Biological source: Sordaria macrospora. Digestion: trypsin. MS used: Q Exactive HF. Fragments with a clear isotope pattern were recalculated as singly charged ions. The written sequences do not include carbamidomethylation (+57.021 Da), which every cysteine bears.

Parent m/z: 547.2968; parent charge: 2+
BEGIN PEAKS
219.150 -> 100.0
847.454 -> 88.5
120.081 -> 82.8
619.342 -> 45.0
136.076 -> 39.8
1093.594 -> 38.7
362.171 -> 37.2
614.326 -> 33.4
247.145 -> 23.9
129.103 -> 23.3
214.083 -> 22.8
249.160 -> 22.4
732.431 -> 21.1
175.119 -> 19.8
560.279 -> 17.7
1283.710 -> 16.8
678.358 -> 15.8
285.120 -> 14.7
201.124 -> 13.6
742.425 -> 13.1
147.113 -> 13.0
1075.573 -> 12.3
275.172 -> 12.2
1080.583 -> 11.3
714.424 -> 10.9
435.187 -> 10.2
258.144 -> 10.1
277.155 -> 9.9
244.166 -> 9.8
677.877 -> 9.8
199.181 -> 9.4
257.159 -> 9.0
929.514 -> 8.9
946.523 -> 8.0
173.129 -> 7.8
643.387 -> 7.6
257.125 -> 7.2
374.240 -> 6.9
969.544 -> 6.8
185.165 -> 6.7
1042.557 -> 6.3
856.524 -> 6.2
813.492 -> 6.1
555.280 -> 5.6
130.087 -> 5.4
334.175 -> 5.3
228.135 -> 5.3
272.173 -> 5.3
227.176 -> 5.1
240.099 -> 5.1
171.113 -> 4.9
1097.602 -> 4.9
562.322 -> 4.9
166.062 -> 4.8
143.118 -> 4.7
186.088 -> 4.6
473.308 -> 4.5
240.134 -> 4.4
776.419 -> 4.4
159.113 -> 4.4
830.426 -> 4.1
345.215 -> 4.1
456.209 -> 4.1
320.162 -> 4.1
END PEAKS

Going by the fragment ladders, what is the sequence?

At charge 2+, a precursor m/z of 547.2968 gives a neutral mass of 1092.579 Da.

y ions: C-terminus first, starting mass water plus a proton (19.018):
y1 147.113: +128.095 = K
y2 275.172: +128.059 = Q
y3 374.240: +99.068 = V
y5 562.322: +188.082 = a gap that fits S + T (order open)
y6 619.342: +57.020 = G
y7 732.431: +113.089 = L/I
y8 847.454: +115.023 = D
y9 946.523: +99.069 = V
From the last y ion to the intact peptide (MH+): 147.06 = F

From the N-terminus, the b series, with one proton (1.007) as its origin:
b2 247.145: +246.138 = a gap that fits F + V (order open)
b3 362.171: +115.026 = D

Combined: FVDLG<188.082>VQK. These steps give only the mass of each gap. I and L are not distinguished.

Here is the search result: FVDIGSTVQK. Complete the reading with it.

188.082: ST, 188.080 by calculation
Its calculated mass is 1092.582 Da, and the precursor gives 1092.579.

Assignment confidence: 99%
Annotated peaks: 120.081 -> imm F, 129.103 -> y1-H2O, 130.087 -> y1-NH3, 143.118 -> int IG-CO, 147.113 -> y1, 171.113 -> int IG, 173.129 -> int TV-CO, 201.124 -> int TV, 219.150 -> a2, 228.135 -> int VQ, 247.145 -> b2, 257.159 -> y2-H2O, 258.144 -> y2-NH3, 275.172 -> y2, 334.175 -> a3, 362.171 -> b3, 374.240 -> y3, 562.322 -> y5, 619.342 -> y6, 732.431 -> y7, 830.426 -> y8-NH3, 847.454 -> y8, 946.523 -> y9, 1093.594 -> prec